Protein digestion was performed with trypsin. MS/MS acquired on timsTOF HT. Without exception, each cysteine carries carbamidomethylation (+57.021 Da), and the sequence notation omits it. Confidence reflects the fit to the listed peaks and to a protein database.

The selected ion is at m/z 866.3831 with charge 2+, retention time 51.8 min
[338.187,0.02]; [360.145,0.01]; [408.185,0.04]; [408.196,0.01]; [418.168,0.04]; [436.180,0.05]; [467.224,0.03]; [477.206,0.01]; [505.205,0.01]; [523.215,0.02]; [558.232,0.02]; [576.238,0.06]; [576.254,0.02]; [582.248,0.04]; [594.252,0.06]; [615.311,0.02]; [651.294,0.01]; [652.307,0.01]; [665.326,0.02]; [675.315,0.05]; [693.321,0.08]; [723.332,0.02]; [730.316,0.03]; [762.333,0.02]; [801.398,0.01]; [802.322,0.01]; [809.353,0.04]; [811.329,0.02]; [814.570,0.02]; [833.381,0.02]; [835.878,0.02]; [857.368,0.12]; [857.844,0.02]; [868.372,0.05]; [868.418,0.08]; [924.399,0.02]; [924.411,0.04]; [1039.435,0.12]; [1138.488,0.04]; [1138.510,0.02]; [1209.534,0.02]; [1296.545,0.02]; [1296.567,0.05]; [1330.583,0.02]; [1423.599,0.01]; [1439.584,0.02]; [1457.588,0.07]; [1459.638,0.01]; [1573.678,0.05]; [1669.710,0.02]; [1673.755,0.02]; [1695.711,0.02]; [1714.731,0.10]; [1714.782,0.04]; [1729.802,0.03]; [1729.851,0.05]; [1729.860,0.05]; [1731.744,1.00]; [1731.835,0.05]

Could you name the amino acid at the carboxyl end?
The residue is arginine (R).

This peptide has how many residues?
16 residues long.

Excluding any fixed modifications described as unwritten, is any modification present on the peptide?
No modifications to list.

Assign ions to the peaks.
m/z 338.187: y2
m/z 408.185: a5
m/z 418.168: b5-H2O
m/z 436.180: b5
m/z 467.224: y3
m/z 505.205: b6-H2O
m/z 523.215: b6
m/z 576.238: b7-H2O
m/z 582.248: y4
m/z 594.252: b7
m/z 665.326: a8
m/z 675.315: b8-H2O
m/z 693.321: b8
m/z 730.316: y12²⁺
m/z 857.368: p-H2O²⁺
m/z 924.411: y7
m/z 1039.435: y8
m/z 1138.510: y9
m/z 1209.534: y10
m/z 1296.567: y11
m/z 1459.638: y12
m/z 1573.678: y14
m/z 1731.744: p

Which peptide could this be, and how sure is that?
GTGGYSAVDNDIDEYR
Estimated confidence: confident, 99%

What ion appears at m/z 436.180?
The peak at m/z 436.180 comes from b5, that is, the first 5 residues (GTGGY), charge 1+.

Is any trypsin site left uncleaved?
The peptide contains none.

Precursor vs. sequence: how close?
Calculated m/z: 866.3765; error: +7.7 ppm.